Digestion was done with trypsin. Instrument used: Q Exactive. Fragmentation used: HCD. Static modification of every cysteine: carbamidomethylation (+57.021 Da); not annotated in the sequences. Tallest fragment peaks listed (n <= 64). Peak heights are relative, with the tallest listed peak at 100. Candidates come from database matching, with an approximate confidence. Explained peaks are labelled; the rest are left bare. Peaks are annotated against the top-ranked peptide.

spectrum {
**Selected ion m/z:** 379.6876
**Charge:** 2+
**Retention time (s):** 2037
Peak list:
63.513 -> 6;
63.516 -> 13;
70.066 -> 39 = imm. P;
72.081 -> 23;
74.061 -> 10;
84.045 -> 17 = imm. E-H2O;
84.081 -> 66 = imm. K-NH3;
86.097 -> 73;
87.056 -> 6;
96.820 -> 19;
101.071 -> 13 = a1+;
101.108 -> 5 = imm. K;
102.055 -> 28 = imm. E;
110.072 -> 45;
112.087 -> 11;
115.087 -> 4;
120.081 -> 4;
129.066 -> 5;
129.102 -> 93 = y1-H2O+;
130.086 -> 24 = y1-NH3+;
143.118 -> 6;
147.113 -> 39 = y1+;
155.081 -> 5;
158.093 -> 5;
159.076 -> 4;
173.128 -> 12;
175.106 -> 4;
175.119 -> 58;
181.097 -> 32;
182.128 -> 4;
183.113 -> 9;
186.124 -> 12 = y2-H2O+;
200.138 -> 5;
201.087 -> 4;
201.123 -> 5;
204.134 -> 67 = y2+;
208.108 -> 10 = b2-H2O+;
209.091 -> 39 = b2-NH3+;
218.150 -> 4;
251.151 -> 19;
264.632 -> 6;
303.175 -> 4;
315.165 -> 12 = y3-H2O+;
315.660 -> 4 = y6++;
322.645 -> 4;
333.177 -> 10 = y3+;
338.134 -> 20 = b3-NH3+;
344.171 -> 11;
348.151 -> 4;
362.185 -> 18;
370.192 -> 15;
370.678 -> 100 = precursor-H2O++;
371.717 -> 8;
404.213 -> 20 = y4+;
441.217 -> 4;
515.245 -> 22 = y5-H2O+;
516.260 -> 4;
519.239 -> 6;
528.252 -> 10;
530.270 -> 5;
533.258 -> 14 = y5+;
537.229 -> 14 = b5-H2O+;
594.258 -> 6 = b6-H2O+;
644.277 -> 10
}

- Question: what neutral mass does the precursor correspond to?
  A neutral mass of 757.361 Da follows from (m/z − 1.00728) × 2.

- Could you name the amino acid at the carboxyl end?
  Lysine, written K.

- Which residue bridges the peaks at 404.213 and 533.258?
  Spacing 129.045 -> glutamate (E), residue mass 129.043.

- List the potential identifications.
  QPEAEGK [high]

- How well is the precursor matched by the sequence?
  Calculated m/z 379.6876 implies an error of 0.0 ppm.